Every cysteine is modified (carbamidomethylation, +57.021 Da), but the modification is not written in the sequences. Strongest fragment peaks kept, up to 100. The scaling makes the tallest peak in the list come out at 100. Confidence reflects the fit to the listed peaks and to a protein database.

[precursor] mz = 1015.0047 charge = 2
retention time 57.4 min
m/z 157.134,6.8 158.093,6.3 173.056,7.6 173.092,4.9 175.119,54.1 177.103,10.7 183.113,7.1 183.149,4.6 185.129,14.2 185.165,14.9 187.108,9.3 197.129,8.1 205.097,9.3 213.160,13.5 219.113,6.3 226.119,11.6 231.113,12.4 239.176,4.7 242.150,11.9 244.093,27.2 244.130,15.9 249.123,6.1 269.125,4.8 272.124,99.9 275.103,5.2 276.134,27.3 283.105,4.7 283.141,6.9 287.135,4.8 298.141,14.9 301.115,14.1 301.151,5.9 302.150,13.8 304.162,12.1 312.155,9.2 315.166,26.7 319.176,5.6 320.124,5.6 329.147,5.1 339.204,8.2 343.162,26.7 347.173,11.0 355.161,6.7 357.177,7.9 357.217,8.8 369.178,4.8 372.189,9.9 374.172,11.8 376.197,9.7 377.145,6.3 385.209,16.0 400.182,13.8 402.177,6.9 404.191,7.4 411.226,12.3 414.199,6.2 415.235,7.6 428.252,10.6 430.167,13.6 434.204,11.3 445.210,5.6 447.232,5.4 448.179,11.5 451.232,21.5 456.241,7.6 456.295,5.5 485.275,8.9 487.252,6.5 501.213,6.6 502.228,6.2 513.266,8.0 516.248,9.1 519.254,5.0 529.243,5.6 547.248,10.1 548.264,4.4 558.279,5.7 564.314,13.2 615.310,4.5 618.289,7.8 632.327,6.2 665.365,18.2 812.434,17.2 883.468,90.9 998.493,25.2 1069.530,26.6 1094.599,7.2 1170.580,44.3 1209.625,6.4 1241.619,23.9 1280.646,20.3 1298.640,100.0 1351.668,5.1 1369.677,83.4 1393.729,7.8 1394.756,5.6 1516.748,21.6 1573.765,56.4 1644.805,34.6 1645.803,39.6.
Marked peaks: internal-IA-CO at 157.134, y1-NH3 at 158.093, b2 at 173.056, internal-AT at 173.092, y1 at 175.119, internal-GF-CO at 177.103, internal-IA at 185.129, internal-VI-CO at 185.165, internal-GF at 205.097, internal-VI at 213.160, internal-FA at 219.113, internal-FT-H2O at 231.113, internal-IAG at 242.150, a3 at 244.130, internal-FT at 249.123, b3 at 272.124, internal-AGF at 276.134, y2-NH3 at 287.135, internal-AGAT at 301.151, y2 at 304.162, internal-AGFA at 347.173, b4 at 385.209, a5 at 428.252, y3-NH3 at 434.204, y3 at 451.232, b5 at 456.241, a6 at 485.275, b6 at 513.266, y4 at 564.314, y5 at 665.365, y6 at 812.434, y7 at 883.468, y8 at 998.493, y9 at 1069.530, y10 at 1170.580, y11 at 1241.619, y12 at 1298.640, y13-H2O at 1351.668, y13 at 1369.677, y14 at 1516.748, y15 at 1573.765, y16 at 1644.805, y16 M+1 at 1645.803
Top candidate: GDVIAGFAGATADAFTLFER
P(correct): 0.99
Modifications: none | Calculated mass: 2027.9953 Da | Mass error: -0.2 ppm | Share of listed intensity explained: 67% | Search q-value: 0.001 | Observed mass: 2027.995 Da | Residues whose order the peaks leave open: G1-D2

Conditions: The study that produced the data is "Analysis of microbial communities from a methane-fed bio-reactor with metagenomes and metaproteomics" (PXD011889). Microbial communities from a methane-fed bioreactor using selenate as the electron acceptor were studied to link community members to methane oxidation and selenate reduction. Metagenomes from biological replicates served as the protein database for metaproteomic detection of expressed proteins. The sample: organism: bioreactor microbial community (Methylocystis, Pseudoxanthomonas, Meiothermus); treatment: methane with selenate as electron acceptor. Proteins were proteolysed with trypsin. Instrument: Q Exactive Plus, HCD.